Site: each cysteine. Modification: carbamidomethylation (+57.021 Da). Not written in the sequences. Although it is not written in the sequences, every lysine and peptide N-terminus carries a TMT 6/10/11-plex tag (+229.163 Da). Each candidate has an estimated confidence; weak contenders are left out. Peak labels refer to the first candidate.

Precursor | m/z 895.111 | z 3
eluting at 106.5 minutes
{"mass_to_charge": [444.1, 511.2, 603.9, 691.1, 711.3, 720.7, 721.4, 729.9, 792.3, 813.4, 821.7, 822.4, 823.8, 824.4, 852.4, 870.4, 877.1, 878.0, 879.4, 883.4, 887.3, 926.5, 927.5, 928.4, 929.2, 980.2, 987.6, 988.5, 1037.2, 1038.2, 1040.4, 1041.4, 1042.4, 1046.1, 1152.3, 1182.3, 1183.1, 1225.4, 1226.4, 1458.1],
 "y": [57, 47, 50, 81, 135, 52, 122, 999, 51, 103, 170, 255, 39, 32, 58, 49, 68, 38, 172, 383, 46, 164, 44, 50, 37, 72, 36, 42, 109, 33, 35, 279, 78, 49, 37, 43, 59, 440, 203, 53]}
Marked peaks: 444.1 -> y4, 511.2 -> b3, 603.9 -> y5, 691.1 -> y6, 711.3 -> b5, 720.7 -> y14-H2O++, 729.9 -> y14++, 792.3 -> y7, 821.7 -> y16++, 823.8 -> b14++, 852.4 -> b15++, 870.4 -> y17-H2O++, 879.4 -> y17++, 926.5 -> b7, 927.5 -> b7 isotope, 980.2 -> y9, 1037.2 -> y10, 1038.2 -> y10 isotope, 1040.4 -> b19++, 1041.4 -> b8, 1042.4 -> b8 isotope, 1183.1 -> y23-H2O++, 1225.4 -> b10, 1226.4 -> b10 isotope
First choice: APISLSQDPSPPLNGSTTSCGPDR, fairly confident
Modified residues: only the fixed ones
Molecular formula: C109[13C]4H184N31[15N]O41S
Monoisotopic mass: 2682.3122 Da
Explained intensity: 71%
Order not shown by the fragments: A1-I3, S4-L5, S6-Q7, P9-S10, P11-N14, S16-T17, G21-R24

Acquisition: Species in the dataset: Homo sapiens and Mus musculus. Sample conditions: material: hippocampus; tmt channels: Ubqln2 knockout and wild type littermates mixed; method: TMT10-plex SPS-MS3, Orbitrap Fusion; fraction: 4. The proteins underwent trypsin digestion. How were the ions fragmented? By CID. Fragment tolerance: 0.5 m/z.